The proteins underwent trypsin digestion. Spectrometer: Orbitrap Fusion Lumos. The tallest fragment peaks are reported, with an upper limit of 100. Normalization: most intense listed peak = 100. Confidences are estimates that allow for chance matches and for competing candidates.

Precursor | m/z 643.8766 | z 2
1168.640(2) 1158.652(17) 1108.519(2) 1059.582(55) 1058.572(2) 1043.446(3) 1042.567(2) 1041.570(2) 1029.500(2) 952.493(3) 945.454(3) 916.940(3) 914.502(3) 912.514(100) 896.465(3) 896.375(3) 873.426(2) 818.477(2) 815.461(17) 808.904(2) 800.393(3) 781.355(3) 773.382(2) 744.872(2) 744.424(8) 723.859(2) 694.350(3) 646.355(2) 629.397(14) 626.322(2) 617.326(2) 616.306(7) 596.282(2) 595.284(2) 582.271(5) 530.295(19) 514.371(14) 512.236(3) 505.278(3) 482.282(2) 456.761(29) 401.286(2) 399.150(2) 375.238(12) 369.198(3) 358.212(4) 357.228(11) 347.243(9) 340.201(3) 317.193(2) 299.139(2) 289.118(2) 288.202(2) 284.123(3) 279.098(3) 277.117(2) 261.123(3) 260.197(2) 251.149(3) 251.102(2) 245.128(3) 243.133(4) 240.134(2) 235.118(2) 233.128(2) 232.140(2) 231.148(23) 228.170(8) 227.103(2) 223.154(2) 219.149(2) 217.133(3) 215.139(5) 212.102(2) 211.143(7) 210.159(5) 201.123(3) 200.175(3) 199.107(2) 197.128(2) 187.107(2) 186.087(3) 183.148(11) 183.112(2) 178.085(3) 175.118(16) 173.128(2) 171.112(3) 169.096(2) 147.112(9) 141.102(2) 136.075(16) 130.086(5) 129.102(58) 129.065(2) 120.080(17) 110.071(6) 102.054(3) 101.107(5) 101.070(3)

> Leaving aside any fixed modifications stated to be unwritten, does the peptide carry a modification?
No.

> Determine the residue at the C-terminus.
Arginine, R.

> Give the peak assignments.
101.107: a1, 120.080: immonium F, 141.102: internal-PA-CO, 169.096: internal-PA, 175.118: y1, 200.175: a2, 210.159: b2-H2O, 211.143: b2-NH3, 217.133: internal-FP-CO, 228.170: b2, 245.128: internal-FP, 284.123: internal-PAD, 288.202: y2, 347.243: a3, 357.228: b3-H2O, 358.212: b3-NH3, 375.238: b3, 399.150: internal-PADD, 401.286: y3, 456.761: y8^2+, 512.236: internal-PADDI, 514.371: y4, 530.295: y9^2+, 629.397: y5, 744.424: y6, 773.382: b7, 815.461: y7, 912.514: y8, 1041.570: y9-H2O, 1042.567: y9-H2O isotope, 1059.582: y9, 1158.652: y10

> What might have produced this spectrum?
KVFPADDIIIR
Confidence in the match: firm

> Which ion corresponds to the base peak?
The peak at m/z 912.514 comes from y8, that is, the last 8 residues (PADDIIIR), charge 1+.

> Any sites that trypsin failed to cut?
1 (after K1).

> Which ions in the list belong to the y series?
y1, y2, y3, y4, y5, y6, y7, y8, y9 and y10.